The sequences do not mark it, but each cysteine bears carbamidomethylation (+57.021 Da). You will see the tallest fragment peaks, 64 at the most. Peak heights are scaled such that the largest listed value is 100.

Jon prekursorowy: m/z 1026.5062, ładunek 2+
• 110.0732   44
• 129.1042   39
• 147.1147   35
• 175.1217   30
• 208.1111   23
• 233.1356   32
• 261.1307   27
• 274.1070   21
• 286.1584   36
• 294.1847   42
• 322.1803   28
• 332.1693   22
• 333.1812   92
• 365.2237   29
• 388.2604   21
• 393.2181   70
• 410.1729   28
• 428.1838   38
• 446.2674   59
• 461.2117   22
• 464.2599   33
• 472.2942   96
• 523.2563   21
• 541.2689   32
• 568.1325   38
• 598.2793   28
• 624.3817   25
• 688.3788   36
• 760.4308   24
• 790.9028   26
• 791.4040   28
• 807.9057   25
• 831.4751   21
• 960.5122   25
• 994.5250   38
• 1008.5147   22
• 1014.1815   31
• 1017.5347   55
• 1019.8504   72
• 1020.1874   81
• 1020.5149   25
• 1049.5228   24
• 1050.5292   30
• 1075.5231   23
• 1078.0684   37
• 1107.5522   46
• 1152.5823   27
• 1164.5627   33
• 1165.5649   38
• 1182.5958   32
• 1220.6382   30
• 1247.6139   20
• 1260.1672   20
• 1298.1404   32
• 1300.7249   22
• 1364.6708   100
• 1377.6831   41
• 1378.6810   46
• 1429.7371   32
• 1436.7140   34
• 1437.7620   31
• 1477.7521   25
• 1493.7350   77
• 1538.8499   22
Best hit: TAN[Deamidated]GTIGSEIM[Oxidation]EANTVIGEK (prob. 0.85)
Mods: deamidation on N3 and oxidation on M11
Chemical formula: C84H142N22O35S
Error: +12.2 ppm
Share of listed intensity explained: 27%
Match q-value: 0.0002
Protein match: Elongation factor Ts (tsf, A0AAW8RBL8)
Organism: Carnobacterium divergens
Observed mass: 2050.998 Da
Order not fixed by the main ion series: T1-I6, S8-E9, N14-V16, G18-E19
Fragment matches:
• 110.0732   44 (?)
• 129.1042   39 (y1-H2O)
• 147.1147   35 (y1)
• 175.1217   30 (?)
• 208.1111   23 (?)
• 233.1356   32 (?)
• 261.1307   27 (?)
• 274.1070   21 (internal N[Deamidated]GT)
• 286.1584   36 (?)
• 294.1847   42 (?)
• 322.1803   28 (?)
• 332.1693   22 (?)
• 333.1812   92 (y3)
• 365.2237   29 (?)
• 388.2604   21 (?)
• 393.2181   70 (?)
• 410.1729   28 (?)
• 428.1838   38 (b5-H2O)
• 446.2674   59 (y4)
• 461.2117   22 (internal IM[Oxidation]EA)
• 464.2599   33 (?)
• 472.2942   96 (?)
• 523.2563   21 (?)
• 541.2689   32 (b6-H2O)
• 568.1325   38 (?)
• 598.2793   28 (?)
• 624.3817   25 (?)
• 688.3788   36 (?)
• 760.4308   24 (y7)
• 790.9028   26 (?)
• 791.4040   28 (?)
• 807.9057   25 (?)
• 831.4751   21 (y8)
• 960.5122   25 (y9)
• 994.5250   38 (?)
• 1008.5147   22 (?)
• 1014.1815   31 (?)
• 1017.5347   55 (?)
• 1019.8504   72 (?)
• 1020.1874   81 (?)
• 1020.5149   25 (?)
• 1049.5228   24 (?)
• 1050.5292   30 (?)
• 1075.5231   23 (?)
• 1078.0684   37 (?)
• 1107.5522   46 (y10)
• 1152.5823   27 (?)
• 1164.5627   33 (?)
• 1165.5649   38 (?)
• 1182.5958   32 (?)
• 1220.6382   30 (y11)
• 1247.6139   20 (?)
• 1260.1672   20 (?)
• 1298.1404   32 (?)
• 1300.7249   22 (?)
• 1364.6708   100 (?)
• 1377.6831   41 (?)
• 1378.6810   46 (?)
• 1429.7371   32 (y14-CH4SO)
• 1436.7140   34 (y13)
• 1437.7620   31 (?)
• 1477.7521   25 (?)
• 1493.7350   77 (y14)
• 1538.8499   22 (?)

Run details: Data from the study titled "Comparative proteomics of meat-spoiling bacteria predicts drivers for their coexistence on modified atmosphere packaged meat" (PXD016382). Sample conditions: material: bacterial cells; medium: meat simulation medium; time: exponential growth phase. Proteolytic enzyme: trypsin. For these measurements the instrument was Q Exactive HF-X and fragmentation was done by HCD.